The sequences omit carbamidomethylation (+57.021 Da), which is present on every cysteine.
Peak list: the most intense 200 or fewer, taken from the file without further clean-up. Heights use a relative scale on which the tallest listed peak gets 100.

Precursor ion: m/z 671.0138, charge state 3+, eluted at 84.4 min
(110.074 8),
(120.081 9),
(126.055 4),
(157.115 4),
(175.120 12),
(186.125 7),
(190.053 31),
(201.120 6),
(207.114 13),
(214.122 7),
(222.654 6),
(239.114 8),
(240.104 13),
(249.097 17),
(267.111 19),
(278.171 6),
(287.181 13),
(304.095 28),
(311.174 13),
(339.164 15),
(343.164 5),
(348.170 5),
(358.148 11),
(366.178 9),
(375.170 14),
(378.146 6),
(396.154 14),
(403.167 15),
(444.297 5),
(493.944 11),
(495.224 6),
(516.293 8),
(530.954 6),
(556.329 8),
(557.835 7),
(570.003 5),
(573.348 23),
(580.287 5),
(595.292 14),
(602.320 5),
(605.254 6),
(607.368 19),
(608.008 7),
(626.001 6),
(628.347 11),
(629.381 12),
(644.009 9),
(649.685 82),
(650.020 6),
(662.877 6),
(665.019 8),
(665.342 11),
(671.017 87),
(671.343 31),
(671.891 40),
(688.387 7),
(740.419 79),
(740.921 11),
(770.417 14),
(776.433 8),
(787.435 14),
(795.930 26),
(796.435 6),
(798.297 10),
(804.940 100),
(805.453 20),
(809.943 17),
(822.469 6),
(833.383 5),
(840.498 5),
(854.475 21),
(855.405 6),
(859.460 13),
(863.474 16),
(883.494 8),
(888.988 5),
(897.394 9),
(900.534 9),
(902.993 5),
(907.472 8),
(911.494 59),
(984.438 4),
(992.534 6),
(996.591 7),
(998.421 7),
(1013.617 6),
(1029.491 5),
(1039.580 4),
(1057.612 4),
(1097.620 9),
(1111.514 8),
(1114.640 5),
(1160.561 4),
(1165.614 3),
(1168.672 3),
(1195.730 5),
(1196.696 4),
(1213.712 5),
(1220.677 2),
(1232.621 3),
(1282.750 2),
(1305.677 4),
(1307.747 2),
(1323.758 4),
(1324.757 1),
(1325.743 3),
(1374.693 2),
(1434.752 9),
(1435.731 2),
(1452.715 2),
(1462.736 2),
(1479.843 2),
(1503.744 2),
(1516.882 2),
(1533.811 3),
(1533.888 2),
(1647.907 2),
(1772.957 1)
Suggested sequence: (+42.01)-M(+15.99)NVEHEVTLLVDEIRR (0.99)
PTMs: acetylation on the N-terminus and oxidation on M1; Chemical formula: C85H143N25O29S; Intensity explained: 68%; Cleavages seen: 13 of 15; Measured neutral mass: 2010.020 Da
Fragment ions:
110.07	immonium H
175.12	y1
190.05	b1
222.65	y3^2
239.11	internal EH-28
249.10	internal EH-18
267.11	internal EH
278.17	y4-18^2
287.18	y4^2
304.10	b2
339.16	b3-64
343.16	internal NVE
348.17	internal VEH-18
366.18	internal VEH
375.17	a3
396.15	internal EHE
403.17	b3
444.30	y3
495.22	internal VEHE
556.33	y4-17
557.84	y9^2
573.35	y4
607.37	y10^2
649.69	prec-64^3
650.02	prec-64^3 iso1
662.88	y11-18^2
665.02	prec-18^3
665.34	prec-17^3
671.02	prec^3
688.39	y5
740.42	y12^2
740.92	y12^2 iso1
770.42	y6-17
787.44	y6
795.93	y13-18^2
796.44	y13-18^2 iso1
798.30	b6
804.94	y13^2
833.38	b7-64
854.48	y14^2
883.49	y7-17
897.39	b7
900.53	y7
902.99	y15-17^2
911.49	y15^2
996.59	y8-17
998.42	b8
1013.62	y8
1097.62	y9-17
1111.51	b9
1114.64	y9
1195.73	y10-18
1196.70	y10-17
1213.71	y10
1305.68	b11-18
1325.74	y11-17
1374.69	b12-64
1479.84	y12
1503.74	b13-64

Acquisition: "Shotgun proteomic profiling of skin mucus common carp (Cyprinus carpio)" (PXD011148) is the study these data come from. This one is from Cyprinus carpio. Proteolysis was carried out with trypsin. The experiment used TripleTOF 5600 as its mass spectrometer.